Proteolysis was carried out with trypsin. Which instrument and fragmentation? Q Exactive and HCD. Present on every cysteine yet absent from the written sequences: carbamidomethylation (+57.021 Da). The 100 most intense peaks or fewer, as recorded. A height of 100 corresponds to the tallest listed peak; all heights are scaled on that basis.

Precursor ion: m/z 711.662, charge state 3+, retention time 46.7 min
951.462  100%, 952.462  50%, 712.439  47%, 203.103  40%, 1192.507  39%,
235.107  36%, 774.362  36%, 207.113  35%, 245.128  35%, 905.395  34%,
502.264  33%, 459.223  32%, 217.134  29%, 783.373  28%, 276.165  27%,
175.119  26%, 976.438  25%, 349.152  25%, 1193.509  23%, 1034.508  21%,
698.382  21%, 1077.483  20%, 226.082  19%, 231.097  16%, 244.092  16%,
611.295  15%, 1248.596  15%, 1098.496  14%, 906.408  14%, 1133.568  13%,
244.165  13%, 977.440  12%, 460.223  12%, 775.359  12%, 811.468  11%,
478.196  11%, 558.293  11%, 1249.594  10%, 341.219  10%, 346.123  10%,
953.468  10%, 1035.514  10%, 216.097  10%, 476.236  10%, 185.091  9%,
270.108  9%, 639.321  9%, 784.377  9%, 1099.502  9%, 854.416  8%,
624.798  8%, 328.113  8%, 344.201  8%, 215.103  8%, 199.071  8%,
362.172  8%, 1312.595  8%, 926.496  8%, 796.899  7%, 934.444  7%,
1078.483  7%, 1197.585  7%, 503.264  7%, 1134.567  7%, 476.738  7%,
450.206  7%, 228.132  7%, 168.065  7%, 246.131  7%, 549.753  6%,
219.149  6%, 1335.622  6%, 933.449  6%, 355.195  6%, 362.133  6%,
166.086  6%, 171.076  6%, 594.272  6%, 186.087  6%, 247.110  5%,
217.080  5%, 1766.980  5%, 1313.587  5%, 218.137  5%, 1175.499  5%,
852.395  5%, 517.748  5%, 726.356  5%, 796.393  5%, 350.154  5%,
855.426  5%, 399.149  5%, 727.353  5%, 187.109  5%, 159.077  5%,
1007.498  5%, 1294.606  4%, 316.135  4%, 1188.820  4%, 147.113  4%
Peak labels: 175.12 (y1 +R); 276.17 (y2 +T); 502.26 (y4 +PE); 639.32 (y5 +H); 726.36 (y6 +S); 783.37 (y7 +G); 854.42 (y8 +A); 951.46 (y9 +P); 476.24 (y9²⁺); 1098.50 (y10 +M(ox)); 549.75 (y10²⁺); 1197.59 (y11 +V); 1312.60 (y12 +D); 235.11 (b2 +YA); 349.15 (b3 +N); 478.20 (b4 +E); 933.45 (y9-H2O); 934.44 (y9-NH3); 1034.51 (y10-CH4SO); 1133.57 (y11-CH4SO); 1248.60 (y12-CH4SO); 1294.61 (y12-H2O); 976.44 (y18-H2O²⁺); 207.11 (a2); 216.10 (internal AGS); 316.14 (internal M(ox)PA); 362.17 (internal FVD); 459.22 (internal PFVD); 558.29 (internal PFVDV); 350.15 (b3 13C); 460.22 (internal PFVD 13C); 476.74 (y9²⁺ 13C); 503.26 (y4 13C); 727.35 (y6 13C); 784.38 (y7 13C); 855.43 (y8 13C); 952.46 (y9 13C); 953.47 (y9 13C2); 1035.51 (y10-CH4SO 13C); 1099.50 (y10 13C); 1134.57 (y11-CH4SO 13C); 1249.59 (y12-CH4SO 13C); 1313.59 (y12 13C)
Candidate sequences:
* YANEPFVDVM(ox)PAGSHPETR	very high, 99%
Mods: oxidation on M10 | Intensity explained: 50% | Bonds covered: 14 of 18 | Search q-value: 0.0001 | Precursor neutral mass: 2131.964 Da